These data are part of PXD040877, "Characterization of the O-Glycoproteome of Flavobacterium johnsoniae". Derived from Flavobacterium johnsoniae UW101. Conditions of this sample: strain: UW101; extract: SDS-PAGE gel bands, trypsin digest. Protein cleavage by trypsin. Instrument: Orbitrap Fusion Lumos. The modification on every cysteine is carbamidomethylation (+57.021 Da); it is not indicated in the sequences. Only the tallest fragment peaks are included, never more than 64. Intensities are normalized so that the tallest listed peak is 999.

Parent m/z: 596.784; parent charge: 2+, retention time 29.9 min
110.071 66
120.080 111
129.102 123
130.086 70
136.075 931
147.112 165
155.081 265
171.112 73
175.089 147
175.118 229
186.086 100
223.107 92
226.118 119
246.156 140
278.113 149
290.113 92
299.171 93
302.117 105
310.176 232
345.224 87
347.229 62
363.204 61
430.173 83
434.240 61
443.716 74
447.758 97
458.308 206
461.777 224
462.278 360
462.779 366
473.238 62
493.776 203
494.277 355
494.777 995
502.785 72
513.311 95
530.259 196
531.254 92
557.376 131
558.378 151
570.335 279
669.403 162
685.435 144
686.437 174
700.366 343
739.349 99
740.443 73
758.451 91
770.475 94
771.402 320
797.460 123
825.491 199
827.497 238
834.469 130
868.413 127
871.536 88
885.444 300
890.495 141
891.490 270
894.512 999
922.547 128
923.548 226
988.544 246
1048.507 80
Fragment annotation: 129.10 is y1-H2O, 130.09 is y1-NH3, 136.08 is Imm-Y, 147.11 is y1, 290.11 is b3-H2O, 299.17 is AGLG internal, 310.18 is y2, 473.24 is y3, 530.26 is y4, 700.37 is y6, 771.40 is y7, 868.41 is y8-NH3, 885.44 is y8, 1048.51 is y9
Peptide: GSYNAGLGYYK (99%)
PTMs: none
Chemical formula: C55H77N13O17
Calculated mass: 1191.5560 Da
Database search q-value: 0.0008
Order not shown by the fragments: G1-S2, G6-L7